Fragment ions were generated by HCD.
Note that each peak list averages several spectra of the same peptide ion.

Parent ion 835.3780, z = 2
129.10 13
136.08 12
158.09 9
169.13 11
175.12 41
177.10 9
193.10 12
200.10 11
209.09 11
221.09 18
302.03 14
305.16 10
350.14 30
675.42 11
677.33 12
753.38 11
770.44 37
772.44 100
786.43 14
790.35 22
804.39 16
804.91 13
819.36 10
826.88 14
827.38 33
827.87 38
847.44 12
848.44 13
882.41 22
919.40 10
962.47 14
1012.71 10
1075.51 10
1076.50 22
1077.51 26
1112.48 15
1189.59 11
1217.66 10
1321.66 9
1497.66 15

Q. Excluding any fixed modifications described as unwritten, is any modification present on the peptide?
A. The answer is yes: deamidation on N10.

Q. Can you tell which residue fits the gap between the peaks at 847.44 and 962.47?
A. It works out to 115.03, which fits aspartate (D) (residue mass 115.03).

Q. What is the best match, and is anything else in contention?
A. GYEMLNDAVN(deam)DSGKR
Estimated probability: 99%

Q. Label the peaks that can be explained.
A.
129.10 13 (?)
136.08 12 (imm(Y))
158.09 9 (y1-NH3)
169.13 11 (?)
175.12 41 (y1)
177.10 9 (?)
193.10 12 (a2)
200.10 11 (?)
209.09 11 (?)
221.09 18 (b2)
302.03 14 (?)
305.16 10 (?)
350.14 30 (b3)
675.42 11 (?)
677.33 12 (y6)
753.38 11 (?)
770.44 37 (?)
772.44 100 (?)
786.43 14 (?)
790.35 22 (?)
804.39 16 (?)
804.91 13 (?)
819.36 10 (?)
826.88 14 (prec-NH3++)
827.38 33 (?)
827.87 38 (?)
847.44 12 (y8)
848.44 13 (?)
882.41 22 (?)
919.40 10 (?)
962.47 14 (y9)
1012.71 10 (?)
1075.51 10 (?)
1076.50 22 (y10)
1077.51 26 (y10 iso1)
1112.48 15 (?)
1189.59 11 (y11)
1217.66 10 (?)
1321.66 9 (?)
1497.66 15 (?)

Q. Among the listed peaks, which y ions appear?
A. y1, y6, y8, y9, y10 and y11.

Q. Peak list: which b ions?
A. b2 and b3.

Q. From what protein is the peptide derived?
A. Cyclic di-GMP-binding protein (bcsB, P37652), residues 687 to 701.

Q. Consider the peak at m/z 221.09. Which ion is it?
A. mz=221.09; ion=b2; description=the first 2 residues (GY), charge 1+